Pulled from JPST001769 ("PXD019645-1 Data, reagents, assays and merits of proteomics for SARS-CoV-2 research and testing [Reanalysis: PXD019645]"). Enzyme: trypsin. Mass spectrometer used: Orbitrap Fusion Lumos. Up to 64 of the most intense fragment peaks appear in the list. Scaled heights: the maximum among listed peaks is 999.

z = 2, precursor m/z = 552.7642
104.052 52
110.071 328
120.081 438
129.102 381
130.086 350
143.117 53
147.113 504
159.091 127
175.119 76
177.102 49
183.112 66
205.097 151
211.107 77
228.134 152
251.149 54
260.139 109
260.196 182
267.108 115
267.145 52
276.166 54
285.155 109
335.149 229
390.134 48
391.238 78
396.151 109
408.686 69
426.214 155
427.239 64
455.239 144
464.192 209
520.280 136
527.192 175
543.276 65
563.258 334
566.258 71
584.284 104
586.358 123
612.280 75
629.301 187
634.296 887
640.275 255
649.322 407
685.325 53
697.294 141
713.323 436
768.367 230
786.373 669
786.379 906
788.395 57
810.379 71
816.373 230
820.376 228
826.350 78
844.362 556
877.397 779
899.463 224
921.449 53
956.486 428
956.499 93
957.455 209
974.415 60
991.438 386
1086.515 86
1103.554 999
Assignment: INGWAVEC[Carbamidomethyl]R 99%
Chemical formula: C47H73N15O14S
Monoisotopic mass: 1103.5182 Da
Intensity explained: 26%
Bond coverage: 8 of 8
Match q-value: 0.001
Residues the ladder does not order: none
Marked peaks:
* 634.296 = y5
* 877.397 = y7
* 991.438 = y8
* 563.258 = y4
* 335.149 = y2
* 820.376 = y6
* 464.192 = y3
* 228.134 = b2
* 159.091 = Imm-W
* 285.155 = b3
* 211.107 = b2-NH3
* 175.119 = y1
* 974.415 = y8-NH3
* 267.145 = b3-H2O